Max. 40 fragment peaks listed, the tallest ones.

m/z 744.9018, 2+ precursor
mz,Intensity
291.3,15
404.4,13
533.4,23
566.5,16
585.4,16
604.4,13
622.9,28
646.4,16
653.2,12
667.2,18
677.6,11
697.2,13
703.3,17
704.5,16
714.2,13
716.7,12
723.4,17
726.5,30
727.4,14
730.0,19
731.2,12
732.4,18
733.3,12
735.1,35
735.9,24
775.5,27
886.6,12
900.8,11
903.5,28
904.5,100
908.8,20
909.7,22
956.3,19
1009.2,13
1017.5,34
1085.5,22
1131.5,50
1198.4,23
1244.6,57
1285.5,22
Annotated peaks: 291.3 -> y3, 404.4 -> y4, 533.4 -> y5, 566.5 -> y10²⁺, 585.4 -> b5, 622.9 -> y11²⁺, 646.4 -> y6, 697.2 -> b6-NH3, 714.2 -> b6, 775.5 -> y7, 904.5 -> y8, 956.3 -> b8, 1017.5 -> y9, 1085.5 -> b9, 1131.5 -> y10, 1198.4 -> b10, 1244.6 -> y11, 1285.5 -> b11
Best match: MIINLEELELSGK
How sure: confident
Competing matches: none found
Formula: C65H113N15O22S | Matched intensity: 57% | Precursor neutral mass: 1487.789 Da | Order taken from the database: M1-I2, G12-K13

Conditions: Organisms in this study: Bathymodiolus thermophilus and Bathymodiolus azoricus. Experimental condition: material: gill tissue. Digested with trypsin. The fragment scans are low resolution (about ±0.5 m/z).